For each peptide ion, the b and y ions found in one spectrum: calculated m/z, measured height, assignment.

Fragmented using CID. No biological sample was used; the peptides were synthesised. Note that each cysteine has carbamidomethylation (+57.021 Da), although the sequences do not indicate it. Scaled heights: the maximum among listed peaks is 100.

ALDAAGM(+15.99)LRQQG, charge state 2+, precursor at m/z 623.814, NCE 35
185.128 2 b2
204.098 4 y2
300.155 11 b3
332.156 7 y3
371.193 10 b4
374.692 2 y6^2
438.721 4 y8^2
442.230 21 b5
458.239 3 b9^2
474.240 9 y9^2
488.258 39 y4
499.251 6 b6
522.269 17 b10^2
531.753 26 y10^2
586.298 100 b11^2
588.296 15 y11^2
601.342 36 y5
646.286 19 b7
748.377 14 y6
759.371 26 b8
805.398 66 y7
876.436 28 y8
915.472 37 b9
947.473 9 y9
1043.530 24 b10
1062.500 7 y10

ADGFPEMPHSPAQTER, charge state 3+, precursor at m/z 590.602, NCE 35
244.093 1 b3
391.161 6 b4
511.754 2 y9^2
577.275 1 y10^2
690.322 100 y12^2
763.856 2 y13^2
792.367 6 y14^2

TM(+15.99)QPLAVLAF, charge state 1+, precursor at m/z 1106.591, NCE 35
377.149 3 b3
587.286 5 b5
658.323 15 b6
730.450 19 y7
757.391 59 b7
858.508 8 y8
870.475 73 b8
941.512 100 b9

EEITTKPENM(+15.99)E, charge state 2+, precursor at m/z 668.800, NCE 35
259.092 15 b2
295.096 8 y2
372.177 12 b3
382.168 4 y6^2
409.139 9 y3
473.224 8 b4
483.216 19 y8^2
521.756 11 b9^2
538.181 57 y4
539.758 37 y9^2
574.272 13 b5
595.274 34 b10^2
604.279 11 y10^2
635.234 100 y5
702.367 13 b6
763.329 93 y6
864.377 66 y7
928.462 7 b8
965.424 91 y8
1042.505 6 b9
1078.509 24 y9
1189.541 2 b10

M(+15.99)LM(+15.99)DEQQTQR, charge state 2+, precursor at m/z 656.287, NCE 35
261.127 25 b2
303.178 25 y2
404.225 90 y3
408.162 35 b3
523.189 22 b4
526.227 43 y8^2
532.284 75 y4
582.769 12 y9^2
660.342 5 y5
780.290 32 b6
789.385 35 y6
904.412 100 y7
908.349 40 b7
1009.396 20 b8
1051.447 85 y8
1137.455 20 b9
1164.531 2 y9

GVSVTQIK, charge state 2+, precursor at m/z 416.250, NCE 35
147.113 2 y1
157.097 19 b2
244.129 6 b3
260.197 3 y2
338.205 13 y6^2
343.198 6 b4
388.255 7 y3
444.245 2 b5
489.303 24 y4
572.304 2 b6
588.372 11 y5
675.404 100 y6
685.388 6 b7

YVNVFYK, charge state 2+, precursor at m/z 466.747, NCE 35
147.113 4 y1
263.139 100 b2
310.176 13 y2
377.182 22 b3
457.245 34 y3
476.250 9 b4
556.313 29 y4
623.319 6 b5
670.356 98 y5
769.424 31 y6
786.382 8 b6

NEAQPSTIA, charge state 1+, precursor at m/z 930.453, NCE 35
315.130 2 b3
443.188 5 b4
488.271 66 y5
540.241 2 b5
616.330 8 y6
627.273 4 b6
687.367 4 y7
728.321 13 b7
841.405 100 b8

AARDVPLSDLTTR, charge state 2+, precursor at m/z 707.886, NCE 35
276.167 1 y2
299.183 5 b3
377.214 2 y3
414.210 21 b4
451.751 2 y8^2
463.241 2 b9^2
490.298 91 y4
513.278 13 b5
570.306 1 b11^2
605.325 4 y5
636.849 3 y11^2
672.367 3 y12^2
692.357 5 y6
723.415 4 b7
805.441 2 y7
810.447 4 b8
902.494 52 y8
925.474 100 b9
1001.563 27 y9
1038.558 8 b10
1116.589 12 y10
1139.605 5 b11
1240.653 5 b12

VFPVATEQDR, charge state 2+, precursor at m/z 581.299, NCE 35
247.144 4 b2
458.230 100 y8^2
514.302 3 b5
531.764 2 y9^2
547.247 1 y4
648.295 4 y5
719.332 5 y6
818.400 1 y7
915.453 19 y8

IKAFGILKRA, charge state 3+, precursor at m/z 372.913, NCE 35
242.186 4 b2
244.171 3 y4^2
329.224 10 y6^2
402.758 6 y7^2
436.292 8 b8^2
438.277 100 y8^2
487.335 5 y4
502.324 71 y9^2
517.313 1 b5
630.397 2 b6
657.441 2 y6